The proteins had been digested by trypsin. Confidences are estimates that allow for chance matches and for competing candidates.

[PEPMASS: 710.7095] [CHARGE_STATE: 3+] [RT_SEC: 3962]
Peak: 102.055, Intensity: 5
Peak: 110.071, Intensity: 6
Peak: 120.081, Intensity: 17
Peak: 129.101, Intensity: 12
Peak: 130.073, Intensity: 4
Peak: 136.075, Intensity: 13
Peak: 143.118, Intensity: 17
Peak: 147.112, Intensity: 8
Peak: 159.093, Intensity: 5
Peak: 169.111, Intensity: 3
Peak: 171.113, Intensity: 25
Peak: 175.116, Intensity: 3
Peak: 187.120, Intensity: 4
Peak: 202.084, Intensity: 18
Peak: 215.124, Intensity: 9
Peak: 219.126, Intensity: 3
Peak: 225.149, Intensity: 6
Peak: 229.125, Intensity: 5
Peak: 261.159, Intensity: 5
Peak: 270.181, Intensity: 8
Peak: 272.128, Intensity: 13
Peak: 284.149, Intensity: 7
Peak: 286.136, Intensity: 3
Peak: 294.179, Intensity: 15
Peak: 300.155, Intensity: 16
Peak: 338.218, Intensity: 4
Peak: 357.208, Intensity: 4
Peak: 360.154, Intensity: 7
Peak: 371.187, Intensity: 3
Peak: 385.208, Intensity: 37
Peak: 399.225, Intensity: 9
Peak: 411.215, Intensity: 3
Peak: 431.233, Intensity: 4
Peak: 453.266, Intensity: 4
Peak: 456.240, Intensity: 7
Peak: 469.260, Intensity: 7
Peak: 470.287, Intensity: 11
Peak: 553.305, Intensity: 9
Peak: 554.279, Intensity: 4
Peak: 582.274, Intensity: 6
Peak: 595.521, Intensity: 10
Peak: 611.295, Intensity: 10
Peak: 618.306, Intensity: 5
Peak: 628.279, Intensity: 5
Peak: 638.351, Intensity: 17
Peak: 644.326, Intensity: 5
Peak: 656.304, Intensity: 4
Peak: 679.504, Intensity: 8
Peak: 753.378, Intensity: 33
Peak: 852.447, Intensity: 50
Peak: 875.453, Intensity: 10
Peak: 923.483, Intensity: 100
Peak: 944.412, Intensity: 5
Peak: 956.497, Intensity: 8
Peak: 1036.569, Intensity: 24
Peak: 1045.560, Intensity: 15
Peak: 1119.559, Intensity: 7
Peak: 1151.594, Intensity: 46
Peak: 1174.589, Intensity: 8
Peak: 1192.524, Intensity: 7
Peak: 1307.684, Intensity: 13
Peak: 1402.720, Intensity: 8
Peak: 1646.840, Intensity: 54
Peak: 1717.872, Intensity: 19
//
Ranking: {"GLELAPFDLEGIKEDLTNR": "very strong"}
Calculated monoisotopic mass: 2129.1004 Da; Precursor error: +2.9 ppm; Matched intensity: 26%; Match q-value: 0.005; Measured neutral mass: 2129.107 Da; Order not shown by the fragments: G1-L2, P6-F7, D8-L9, G11-I12, K13-N18
Assignments: immonium E (102.055) | immonium F (120.081) | a2 (143.118) | b2 (171.113) | y1 (175.116) | b3 (300.155) | int PFD (360.154) | y7 (875.453) | b9 (956.497) | y9 (1045.560) | y10 (1174.589) | y12 (1402.720) | y14 (1646.840) | y15 (1717.872)